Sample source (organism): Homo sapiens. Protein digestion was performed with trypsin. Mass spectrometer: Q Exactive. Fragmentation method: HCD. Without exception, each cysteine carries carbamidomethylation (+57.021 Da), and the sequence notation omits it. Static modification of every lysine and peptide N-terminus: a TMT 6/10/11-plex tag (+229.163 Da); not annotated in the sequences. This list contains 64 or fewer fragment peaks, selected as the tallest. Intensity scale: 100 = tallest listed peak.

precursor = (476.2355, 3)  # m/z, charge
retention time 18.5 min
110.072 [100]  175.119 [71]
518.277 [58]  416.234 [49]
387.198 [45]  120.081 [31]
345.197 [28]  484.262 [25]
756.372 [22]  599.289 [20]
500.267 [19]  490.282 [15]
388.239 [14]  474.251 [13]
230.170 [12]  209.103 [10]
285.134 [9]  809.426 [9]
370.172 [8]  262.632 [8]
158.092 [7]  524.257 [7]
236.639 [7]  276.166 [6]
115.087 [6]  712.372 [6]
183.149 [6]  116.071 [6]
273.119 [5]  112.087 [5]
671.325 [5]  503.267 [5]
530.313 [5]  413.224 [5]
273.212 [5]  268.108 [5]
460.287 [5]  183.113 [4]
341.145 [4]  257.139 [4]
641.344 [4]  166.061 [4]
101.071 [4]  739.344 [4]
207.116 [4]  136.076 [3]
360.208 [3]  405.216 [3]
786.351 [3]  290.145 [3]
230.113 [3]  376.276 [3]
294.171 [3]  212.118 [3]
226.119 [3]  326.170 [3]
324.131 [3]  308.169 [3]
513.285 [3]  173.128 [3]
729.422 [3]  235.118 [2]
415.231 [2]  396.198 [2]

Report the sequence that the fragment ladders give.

The precursor appears at m/z 476.2355 with charge 3+; its neutral mass is 1425.685 Da.

y series, C-terminal residue first, counted from water plus a proton (19.018):
y1 175.119: +156.101 = R
y2 290.145: +115.026 = D
y3 387.198: +97.053 = P
y4 524.257: +137.059 = H
y5 671.325: +147.068 = F
y6 786.351: +115.026 = D
How far from the last y ion to MH+? 640.34 = a gap, not read here

From the N-terminus, the b series, with one proton (1.007) as its origin:
b1 345.197: +344.190 = D with the terminal +229.16
b2 416.234: +71.037 = A
b3 513.285: +97.051 = P
b4 641.344: +128.059 = Q
b5 756.372: +115.028 = D

Matched to DAPQDFHPDR, 1425.684 Da calc.

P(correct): 0.99
Peak assignments: 101.071 is imm Q, 110.072 is imm H, 112.087 is imm R-NH3, 120.081 is imm F, 158.092 is y1-NH3, 175.119 is y1, 226.119 is int. PQ, 230.170 is intact tag, 235.118 is int. HP, 257.139 is int. FH-CO, 262.632 is y4^2, 273.119 is y2-NH3, 285.134 is int. FH, 290.145 is y2, 341.145 is int. PQD, 345.197 is b1, 370.172 is y3-NH3, 387.198 is y3, 388.239 is a2, 416.234 is b2, 513.285 is b3, 524.257 is y4, 641.344 is b4, 671.325 is y5, 739.344 is b5-NH3, 756.372 is b5, 786.351 is y6